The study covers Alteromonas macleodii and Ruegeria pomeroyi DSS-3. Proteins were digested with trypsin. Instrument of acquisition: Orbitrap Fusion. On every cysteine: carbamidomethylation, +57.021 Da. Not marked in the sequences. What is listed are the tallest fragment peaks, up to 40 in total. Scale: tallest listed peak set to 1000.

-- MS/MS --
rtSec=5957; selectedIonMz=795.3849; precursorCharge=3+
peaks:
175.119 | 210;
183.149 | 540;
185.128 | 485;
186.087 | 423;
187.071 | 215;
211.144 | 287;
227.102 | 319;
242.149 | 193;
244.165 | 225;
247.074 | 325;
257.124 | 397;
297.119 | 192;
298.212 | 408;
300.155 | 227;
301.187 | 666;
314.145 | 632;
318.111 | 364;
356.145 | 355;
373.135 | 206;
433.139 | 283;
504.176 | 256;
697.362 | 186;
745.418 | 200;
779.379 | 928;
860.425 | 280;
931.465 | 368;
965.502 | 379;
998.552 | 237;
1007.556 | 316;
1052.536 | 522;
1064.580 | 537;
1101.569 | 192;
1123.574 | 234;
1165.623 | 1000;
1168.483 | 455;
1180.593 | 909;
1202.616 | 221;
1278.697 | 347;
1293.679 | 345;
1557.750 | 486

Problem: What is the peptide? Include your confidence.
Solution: ADMDALPIPEETGLAYASTHPGK
ID confidence: 0.99
Competing matches: -

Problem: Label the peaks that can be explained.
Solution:
* 301.187 = y3
* 697.362 = y7
* 860.425 = y8
* 931.465 = y9
* 1101.569 = y11
* 1202.616 = y12
* 1557.750 = y15
* 779.379 = y15++
* 187.071 = b2
* 318.111 = b3
* 433.139 = b4
* 504.176 = b5
* 242.149 = int. GLA
* 300.155 = int. DAL
* 356.145 = int. PEE

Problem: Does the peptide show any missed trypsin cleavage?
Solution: Missed sites: 0.

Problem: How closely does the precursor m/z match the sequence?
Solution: m/z calculated: 795.3861. Resulting error: -1.6 ppm.

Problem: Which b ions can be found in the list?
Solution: b2, b3, b4 and b5.

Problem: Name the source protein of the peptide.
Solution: Amidohydrolase family protein (SPO2468, Q5LQM0, Ruegeria pomeroyi), residues 76 to 98.